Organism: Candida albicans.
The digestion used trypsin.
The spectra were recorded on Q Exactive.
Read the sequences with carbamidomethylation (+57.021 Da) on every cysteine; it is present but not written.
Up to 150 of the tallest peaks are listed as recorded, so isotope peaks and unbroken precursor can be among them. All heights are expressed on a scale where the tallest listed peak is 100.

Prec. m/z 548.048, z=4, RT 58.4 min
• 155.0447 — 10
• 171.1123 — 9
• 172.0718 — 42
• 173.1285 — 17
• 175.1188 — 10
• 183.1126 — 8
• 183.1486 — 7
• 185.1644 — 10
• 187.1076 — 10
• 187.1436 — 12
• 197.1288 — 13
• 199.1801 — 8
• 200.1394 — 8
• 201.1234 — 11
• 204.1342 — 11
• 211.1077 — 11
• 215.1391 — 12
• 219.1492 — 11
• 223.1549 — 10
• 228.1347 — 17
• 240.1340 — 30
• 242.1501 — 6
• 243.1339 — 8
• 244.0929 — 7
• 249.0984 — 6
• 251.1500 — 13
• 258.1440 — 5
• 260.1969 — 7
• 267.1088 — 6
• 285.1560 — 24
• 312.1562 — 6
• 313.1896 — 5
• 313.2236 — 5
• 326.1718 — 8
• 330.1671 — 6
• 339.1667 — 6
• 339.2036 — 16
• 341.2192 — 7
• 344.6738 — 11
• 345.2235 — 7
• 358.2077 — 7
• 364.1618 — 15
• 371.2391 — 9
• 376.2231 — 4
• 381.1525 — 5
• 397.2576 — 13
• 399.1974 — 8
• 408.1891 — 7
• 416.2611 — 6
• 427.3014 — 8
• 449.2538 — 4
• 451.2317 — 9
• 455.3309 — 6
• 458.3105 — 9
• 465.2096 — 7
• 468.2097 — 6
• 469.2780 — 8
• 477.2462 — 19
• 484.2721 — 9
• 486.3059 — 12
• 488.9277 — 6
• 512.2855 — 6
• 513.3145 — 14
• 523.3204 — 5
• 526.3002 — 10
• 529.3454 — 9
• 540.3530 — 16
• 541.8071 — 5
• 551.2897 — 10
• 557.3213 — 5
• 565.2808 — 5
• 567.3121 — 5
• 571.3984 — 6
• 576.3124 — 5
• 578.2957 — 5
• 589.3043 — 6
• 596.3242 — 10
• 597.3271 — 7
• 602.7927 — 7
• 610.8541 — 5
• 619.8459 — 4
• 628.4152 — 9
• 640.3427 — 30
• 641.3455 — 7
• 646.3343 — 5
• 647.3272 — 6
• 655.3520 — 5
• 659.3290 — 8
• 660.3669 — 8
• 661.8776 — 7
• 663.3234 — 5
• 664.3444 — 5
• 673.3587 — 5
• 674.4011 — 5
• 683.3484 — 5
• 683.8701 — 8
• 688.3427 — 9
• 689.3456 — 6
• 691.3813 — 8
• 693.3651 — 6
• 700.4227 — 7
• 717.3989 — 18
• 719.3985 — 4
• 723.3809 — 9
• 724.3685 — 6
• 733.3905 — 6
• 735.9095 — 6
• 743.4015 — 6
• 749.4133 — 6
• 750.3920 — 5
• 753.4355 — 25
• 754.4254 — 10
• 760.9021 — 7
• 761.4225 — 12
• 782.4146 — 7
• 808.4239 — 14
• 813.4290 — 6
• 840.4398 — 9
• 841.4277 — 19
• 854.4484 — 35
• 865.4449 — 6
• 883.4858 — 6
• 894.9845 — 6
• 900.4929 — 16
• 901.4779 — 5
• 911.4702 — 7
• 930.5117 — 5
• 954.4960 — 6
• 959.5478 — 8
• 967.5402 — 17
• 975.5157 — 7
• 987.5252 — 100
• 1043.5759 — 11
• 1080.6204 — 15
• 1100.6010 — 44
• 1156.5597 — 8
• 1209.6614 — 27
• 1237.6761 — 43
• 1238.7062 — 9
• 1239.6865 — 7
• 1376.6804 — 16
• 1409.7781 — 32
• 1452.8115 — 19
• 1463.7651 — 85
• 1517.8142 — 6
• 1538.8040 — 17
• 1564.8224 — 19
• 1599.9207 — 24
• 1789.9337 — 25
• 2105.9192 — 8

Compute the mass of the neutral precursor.
That works out to 2188.163 Da: (m/z − 1.00728) × 4.

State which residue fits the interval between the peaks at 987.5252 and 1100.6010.
The gap equals 113.0758 and corresponds to leucine or isoleucine (L/I), which has a residue mass of 113.0841.

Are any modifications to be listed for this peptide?
No modifications to list.

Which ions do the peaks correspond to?
y2 260.20 | y3 397.26 | y4 526.30 | y5 640.34 | y6 753.44 | y7 900.49 | y8 987.53 | y9 1100.60 | y10 1237.68 | y11++ 683.87 | y12 1463.77 | y13 1564.82 | b2 172.07 | b3 285.16 | b5 512.29 | y5-NH3++ 312.16 | y9-H2O++ 541.81 | y12-H2O++ 723.38 | y15-NH3++ 894.98 | b2-NH3 155.04 | IVQ internal 341.22 | PEH internal 364.16 | NEH internal 381.15 | TPEH internal 465.21 | PEHI internal 477.25 | y5 13C 641.35

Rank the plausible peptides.
GNIVQLTPEHISFLNEHLK
Estimated confidence: 0.99
Next best: n/a

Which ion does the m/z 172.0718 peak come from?
m/z 172.0718 corresponds to b2, i.e. the first 2 residues (GN), charge 1+.

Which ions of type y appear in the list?
y2, y3, y4, y5, y6, y7, y8, y9, y10, y11, y12 and y13.

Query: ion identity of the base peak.
m/z 987.5252 is y8: the last 8 residues (SFLNEHLK), charge 1+.

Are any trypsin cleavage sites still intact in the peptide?
None present.